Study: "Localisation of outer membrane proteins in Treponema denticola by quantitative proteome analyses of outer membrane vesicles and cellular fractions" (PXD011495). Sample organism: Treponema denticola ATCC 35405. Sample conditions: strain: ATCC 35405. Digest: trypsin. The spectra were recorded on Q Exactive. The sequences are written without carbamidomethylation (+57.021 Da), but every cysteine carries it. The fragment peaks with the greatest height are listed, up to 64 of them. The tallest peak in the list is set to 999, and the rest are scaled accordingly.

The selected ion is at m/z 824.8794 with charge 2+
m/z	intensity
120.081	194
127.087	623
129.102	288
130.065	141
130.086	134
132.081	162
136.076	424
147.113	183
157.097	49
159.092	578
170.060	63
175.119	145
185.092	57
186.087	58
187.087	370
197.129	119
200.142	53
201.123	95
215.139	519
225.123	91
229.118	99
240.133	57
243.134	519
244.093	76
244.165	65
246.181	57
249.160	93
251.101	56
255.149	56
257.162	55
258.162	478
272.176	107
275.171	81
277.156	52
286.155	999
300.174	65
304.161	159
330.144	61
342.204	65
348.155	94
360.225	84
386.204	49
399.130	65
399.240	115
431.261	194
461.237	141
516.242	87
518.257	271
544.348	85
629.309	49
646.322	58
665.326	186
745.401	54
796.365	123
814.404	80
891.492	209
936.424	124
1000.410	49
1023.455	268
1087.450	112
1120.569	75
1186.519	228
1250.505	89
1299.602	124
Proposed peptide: VWLYSGM(ox)MFGGEQK
Certainty: very likely, 95%
Runners-up: none
Modified residues: oxidation on M7
Elemental formula: C75H109N17O21S2
Mass error: +1.0 ppm
Explained intensity: 50%
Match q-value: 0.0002
Protein match: Small ribosomal subunit protein uS3 (rpsC, Q73PM6)
Residues: 202-215
Measured neutral mass: 1647.744 Da
Residues the ladder does not order: V1-W2, S5-M7, G11-E12
Peak annotations: y1 147.113, y2 275.171, y4 461.237, y5 518.257, y6 665.326, y7 796.365, y10 1087.450, b2 286.155, b3 399.240, y1-H2O 129.102, y1-NH3 130.086, y2-H2O 257.162, y3-H2O 386.204, y9-CH4SO 936.424, y10-CH4SO 1023.455, y11-CH4SO 1186.519, y12-CH4SO 1299.602, a2 258.162, internal GGE 244.093, immonium F 120.081, immonium Y 136.076, immonium W 159.092